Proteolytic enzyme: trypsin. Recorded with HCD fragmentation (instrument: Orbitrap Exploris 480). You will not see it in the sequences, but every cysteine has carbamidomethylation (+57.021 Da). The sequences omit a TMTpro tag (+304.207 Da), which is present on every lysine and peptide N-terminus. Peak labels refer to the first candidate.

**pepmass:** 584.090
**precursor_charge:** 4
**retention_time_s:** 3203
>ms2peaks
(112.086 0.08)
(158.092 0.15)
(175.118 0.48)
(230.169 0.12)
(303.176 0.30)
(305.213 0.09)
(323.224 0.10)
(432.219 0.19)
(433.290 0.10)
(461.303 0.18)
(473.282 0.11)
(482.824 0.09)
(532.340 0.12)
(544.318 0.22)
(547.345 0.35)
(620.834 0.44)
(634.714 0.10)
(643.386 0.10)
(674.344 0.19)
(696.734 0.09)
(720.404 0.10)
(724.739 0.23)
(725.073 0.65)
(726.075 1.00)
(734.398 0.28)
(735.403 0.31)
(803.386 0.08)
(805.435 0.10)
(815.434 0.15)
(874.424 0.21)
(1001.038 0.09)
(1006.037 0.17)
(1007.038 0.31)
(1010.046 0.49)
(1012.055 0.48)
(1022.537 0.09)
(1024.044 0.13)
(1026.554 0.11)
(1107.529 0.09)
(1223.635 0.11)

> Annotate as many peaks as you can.
112.09: Imm-R-NH3; 158.09: y1-NH3; 175.12: y1; 303.18: y3; 305.21: cleaved tag; 432.22: y4; 433.29: b2++; 482.82: b3++; 547.35: b4++; 620.83: y11++; 634.71: b11+++; 674.34: y6; 696.73: b13+++; 803.39: y7; 874.42: y8; 1223.64: y11-NH3

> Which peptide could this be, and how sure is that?
QKVEPLRAELQ(deam)EGAR (confidence 98%)

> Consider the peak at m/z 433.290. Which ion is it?
m/z 433.290 is assigned as b2++, that is, the first 2 residues (QK), charge 2+.

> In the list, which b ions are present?
b2, b3, b4, b11 and b13.

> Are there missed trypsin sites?
2, namely after K2 and R7.

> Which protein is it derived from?
Apolipoprotein A-I (APOA1, P02647), residues 141 to 155.